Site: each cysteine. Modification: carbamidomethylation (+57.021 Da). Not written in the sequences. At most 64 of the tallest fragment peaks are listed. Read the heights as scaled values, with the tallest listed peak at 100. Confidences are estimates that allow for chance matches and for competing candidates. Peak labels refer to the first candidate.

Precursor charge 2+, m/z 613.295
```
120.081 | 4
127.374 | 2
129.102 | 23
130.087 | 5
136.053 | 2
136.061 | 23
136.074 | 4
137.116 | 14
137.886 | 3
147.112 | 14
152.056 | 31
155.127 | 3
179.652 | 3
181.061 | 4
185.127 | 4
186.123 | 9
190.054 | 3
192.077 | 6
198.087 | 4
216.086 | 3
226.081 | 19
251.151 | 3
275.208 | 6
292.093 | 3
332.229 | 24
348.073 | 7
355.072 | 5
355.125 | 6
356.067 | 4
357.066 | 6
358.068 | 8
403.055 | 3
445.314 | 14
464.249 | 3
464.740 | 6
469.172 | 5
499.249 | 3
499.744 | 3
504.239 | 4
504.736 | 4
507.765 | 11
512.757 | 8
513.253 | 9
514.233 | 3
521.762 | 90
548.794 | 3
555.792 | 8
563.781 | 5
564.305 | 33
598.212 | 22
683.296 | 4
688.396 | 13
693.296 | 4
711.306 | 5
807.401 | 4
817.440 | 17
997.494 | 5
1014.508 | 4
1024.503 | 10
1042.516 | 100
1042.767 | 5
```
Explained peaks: 129.102 y(1)-H2O | 130.087 y(1)-NH3 | 147.112 y(1) | 275.208 y(2) | 332.229 y(3) | 445.314 y(4) | 464.249 y(8)-H2O++ | 464.740 y(8)-NH3++ | 507.765 y(9)-H3PO4++ | 564.305 p-H3PO4++ | 683.296 b(6)-H3PO4 | 688.396 y(6) | 817.440 y(7) | 1014.508 y(9)-H3PO4
Possible sequences:
1) IS(ph)QENEIGKK, probability 99%
Calculated monoisotopic mass: 1224.5751 Da | Intensity explained: 27% | From protein: Nibrin (NBN, O60934) | Species: Homo sapiens | Observed mass: 1224.575 Da

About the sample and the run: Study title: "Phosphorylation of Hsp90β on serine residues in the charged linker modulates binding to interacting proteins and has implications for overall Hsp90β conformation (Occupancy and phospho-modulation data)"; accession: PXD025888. Sample: Homo sapiens. Instrument used: Orbitrap Fusion.